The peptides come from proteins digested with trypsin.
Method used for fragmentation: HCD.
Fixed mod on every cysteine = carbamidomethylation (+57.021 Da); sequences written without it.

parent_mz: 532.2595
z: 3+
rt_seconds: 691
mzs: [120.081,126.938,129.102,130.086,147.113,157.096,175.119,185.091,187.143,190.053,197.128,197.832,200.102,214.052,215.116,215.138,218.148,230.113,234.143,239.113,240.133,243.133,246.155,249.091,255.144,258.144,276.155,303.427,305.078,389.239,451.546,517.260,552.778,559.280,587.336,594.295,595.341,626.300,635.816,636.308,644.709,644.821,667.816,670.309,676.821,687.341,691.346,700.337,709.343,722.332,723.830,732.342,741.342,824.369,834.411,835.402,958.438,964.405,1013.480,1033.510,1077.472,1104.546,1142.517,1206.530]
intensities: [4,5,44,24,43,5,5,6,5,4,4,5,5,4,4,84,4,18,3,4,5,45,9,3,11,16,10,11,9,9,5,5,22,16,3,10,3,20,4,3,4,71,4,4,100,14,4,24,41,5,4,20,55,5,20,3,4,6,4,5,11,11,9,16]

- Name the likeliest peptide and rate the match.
  LETM(+15.99)ATEREELEK
Match probability: 0.99

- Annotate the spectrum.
  676.821 [y(11)^2], 215.138 [a(2)], 644.821 [y(11)-CH4SO^2], 741.342 [y(12)^2], 243.133 [b(2)], 129.102 [y(1)-H2O], 147.113 [y(1)], 709.343 [y(12)-CH4SO^2], 130.086 [y(1)-NH3], 552.778 [y(9)^2], 732.342 [y(12)-H2O^2], 626.300 [y(10)^2], 1206.530 [b(10)], 258.144 [y(2)-H2O], 1104.546 [y(9)], 276.155 [y(2)], 594.295 [y(10)-CH4SO^2], 389.239 [y(3)], 517.260 [y(8)^2], 1033.510 [y(8)], 451.546 [y(11)^3], 667.816 [y(11)-H2O^2], 249.091 [int. TM(+15.99)]